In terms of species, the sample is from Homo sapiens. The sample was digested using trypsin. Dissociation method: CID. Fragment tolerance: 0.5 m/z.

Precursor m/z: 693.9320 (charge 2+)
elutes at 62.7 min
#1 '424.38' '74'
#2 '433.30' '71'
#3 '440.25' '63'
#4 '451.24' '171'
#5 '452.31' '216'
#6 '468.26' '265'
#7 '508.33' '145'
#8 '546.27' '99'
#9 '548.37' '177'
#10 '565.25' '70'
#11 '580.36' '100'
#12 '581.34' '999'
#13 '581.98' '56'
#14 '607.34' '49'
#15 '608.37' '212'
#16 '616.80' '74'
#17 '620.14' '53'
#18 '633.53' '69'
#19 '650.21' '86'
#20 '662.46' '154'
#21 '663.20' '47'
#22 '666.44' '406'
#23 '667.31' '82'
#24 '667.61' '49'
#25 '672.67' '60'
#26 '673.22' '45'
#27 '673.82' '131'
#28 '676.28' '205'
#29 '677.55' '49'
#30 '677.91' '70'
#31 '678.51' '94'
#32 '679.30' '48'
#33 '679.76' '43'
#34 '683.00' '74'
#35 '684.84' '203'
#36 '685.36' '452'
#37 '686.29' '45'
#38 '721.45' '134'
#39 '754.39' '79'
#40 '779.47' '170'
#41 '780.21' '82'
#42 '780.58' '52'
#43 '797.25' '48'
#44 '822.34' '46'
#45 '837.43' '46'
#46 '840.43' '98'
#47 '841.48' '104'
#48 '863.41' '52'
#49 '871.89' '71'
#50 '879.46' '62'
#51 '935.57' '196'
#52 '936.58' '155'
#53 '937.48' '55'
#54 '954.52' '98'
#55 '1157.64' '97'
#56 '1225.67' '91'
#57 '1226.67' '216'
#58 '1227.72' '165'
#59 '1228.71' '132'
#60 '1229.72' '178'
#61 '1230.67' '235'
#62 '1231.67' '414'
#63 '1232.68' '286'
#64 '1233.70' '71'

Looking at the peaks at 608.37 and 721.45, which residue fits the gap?
A difference of 113.08 is observed; it matches leucine or isoleucine (L/I), residue mass 113.08.

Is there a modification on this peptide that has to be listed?
Yes, this peptide has a TMTpro tag on the N-terminus and a TMTpro tag on K7.

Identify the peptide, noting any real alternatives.
(tmtpro)-FGVITNK(tmtpro), 0.99

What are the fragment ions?
451.24 (y1 +K(tmtpro)), 565.25 (y2 +N), 666.44 (y3 +T), 779.47 (y4 +I), 935.57 (y6 +GV), 468.26 (y6²⁺), 452.31 (b1 +(tmtpro)-F), 608.37 (b3 +GV), 721.45 (b4 +I), 936.58 (b6 +TN), 433.30 (y1-H2O), 548.37 (y2-NH3), 424.38 (a1), 580.36 (a3), 685.36 (precursor-H2O²⁺), 667.31 (y3 13C), 937.48 (b6 13C)

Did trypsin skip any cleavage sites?
Zero missed sites.

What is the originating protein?
Thioredoxin domain-containing protein 11 (TXNDC11, Q6PKC3), residues 299 to 305.

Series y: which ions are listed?
y1, y2, y3, y4 and y6.